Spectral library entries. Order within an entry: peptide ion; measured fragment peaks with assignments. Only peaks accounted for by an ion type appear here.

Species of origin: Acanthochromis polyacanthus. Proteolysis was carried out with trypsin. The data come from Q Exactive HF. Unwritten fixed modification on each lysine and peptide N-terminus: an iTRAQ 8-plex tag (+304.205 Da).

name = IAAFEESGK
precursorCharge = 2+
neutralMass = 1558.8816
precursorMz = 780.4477
ProductMz | I | label
--- | --- | ---
418.2949 | 100 | b1+
305.2104 | 54 | tag ion
451.3171 | 43 | y1+
489.3318 | 41 | b2+
560.3691 | 34 | b3+
1142.5999 | 34 | y8+
390.2988 | 21 | a1+
707.4396 | 16 | b4+
595.3680 | 16 | y3+
1000.5233 | 15 | y6+
508.3394 | 14 | y2+
1071.5618 | 14 | y7+
836.4784 | 13 | b5+
724.4125 | 11 | y4+
965.5135 | 10 | b6+
853.4650 | 7 | y5+
Conf.: 99%

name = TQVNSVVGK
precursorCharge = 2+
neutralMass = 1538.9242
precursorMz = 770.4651
ProductMz | I | label
--- | --- | ---
508.3383 | 100 | y2+
633.3868 | 94 | b3+
451.3153 | 88 | y1+
534.3154 | 88 | b2+
305.2103 | 77 | tag ion
406.2563 | 74 | b1+
793.5053 | 71 | y5+
607.4067 | 51 | y3+
388.2434 | 50 | y5-H2O++
605.3914 | 34 | a3+
516.3082 | 29 | b2-H2O+
834.4556 | 25 | b5+
Conf.: 99%

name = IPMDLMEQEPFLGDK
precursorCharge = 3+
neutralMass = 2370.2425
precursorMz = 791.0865
ProductMz | I | label
--- | --- | ---
418.2934 | 100 | b1+
623.3625 | 37 | y3+
217.1331 | 31 | int PF-CO
451.3152 | 26 | y1+
245.1280 | 25 | int PF
305.2100 | 25 | tag ion
980.5669 | 23 | y6+
344.1263 | 15 | int PMD
240.0969 | 15 | int EQ-H2O
761.4141 | 15 | b4+
104.0529 | 14 | imm(M)
874.4967 | 14 | b5+
736.4464 | 14 | y4+
258.1072 | 12 | int EQ
390.2984 | 11 | a1+
457.2106 | 9 | int PMDL
102.0552 | 7 | imm(E)
717.2901 | 7 | int PMDLME
566.3419 | 6 | y2+
101.0712 | 5 | imm(Q)
1005.5388 | 5 | b6+
261.0895 | 5 | int ME
883.5146 | 4 | y5+
Conf.: 99%

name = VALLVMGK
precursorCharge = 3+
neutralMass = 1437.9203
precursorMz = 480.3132
ProductMz | I | label
--- | --- | ---
588.4001 | 100 | b3+
508.3381 | 68 | y2+
701.4841 | 51 | b4+
104.0533 | 46 | imm(M)
639.3782 | 31 | y3+
451.3162 | 16 | y1+
305.2112 | 10 | tag ion
800.5571 | 9 | b5+
185.1648 | 9 | int LV-CO
738.4445 | 8 | y4+
560.4057 | 8 | a3+
673.4900 | 3 | a4+
213.1600 | 2 | int LV
189.0690 | 2 | int MG
Conf.: 95%